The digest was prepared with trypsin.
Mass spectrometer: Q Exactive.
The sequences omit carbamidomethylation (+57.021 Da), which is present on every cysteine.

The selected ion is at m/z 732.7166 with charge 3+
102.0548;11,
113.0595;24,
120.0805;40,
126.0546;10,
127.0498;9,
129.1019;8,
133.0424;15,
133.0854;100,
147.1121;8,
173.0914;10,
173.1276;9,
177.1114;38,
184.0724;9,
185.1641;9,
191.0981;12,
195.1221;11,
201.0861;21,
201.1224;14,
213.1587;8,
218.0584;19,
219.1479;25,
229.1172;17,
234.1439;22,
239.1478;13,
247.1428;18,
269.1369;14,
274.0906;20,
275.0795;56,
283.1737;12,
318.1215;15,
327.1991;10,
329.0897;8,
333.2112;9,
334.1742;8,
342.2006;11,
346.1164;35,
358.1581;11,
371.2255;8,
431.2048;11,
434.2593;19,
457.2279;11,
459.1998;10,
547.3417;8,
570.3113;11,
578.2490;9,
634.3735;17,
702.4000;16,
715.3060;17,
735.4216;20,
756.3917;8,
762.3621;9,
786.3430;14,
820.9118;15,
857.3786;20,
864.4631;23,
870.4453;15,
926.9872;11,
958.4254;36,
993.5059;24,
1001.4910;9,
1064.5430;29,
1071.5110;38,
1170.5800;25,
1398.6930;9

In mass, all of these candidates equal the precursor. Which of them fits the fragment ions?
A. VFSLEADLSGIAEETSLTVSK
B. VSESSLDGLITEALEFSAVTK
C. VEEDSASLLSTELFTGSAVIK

Candidate A: VFSLEADLSGIAEETSLTVSK. Matched b and y ion counts: 13 for A, 1 for B and 3 for C.

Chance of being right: 99%
Assigned peaks:
| m/z | ion |
|---|---|
| 102.0548 | Imm-E |
| 120.0805 | Imm-F |
| 129.1019 | y1-H2O |
| 147.1121 | y1 |
| 219.1479 | a2 |
| 234.1439 | y2 |
| 247.1428 | b2 |
| 333.2112 | y3 |
| 334.1742 | b3 |
| 371.2255 | int. LSGI |
| 434.2593 | y4 |
| 547.3417 | y5 |
| 634.3735 | y6 |
| 735.4216 | y7 |
| 762.3621 | b7 |
| 864.4631 | y8 |
| 993.5059 | y9 |
| 1001.4910 | b10-H2O |
| 1064.5430 | y10 |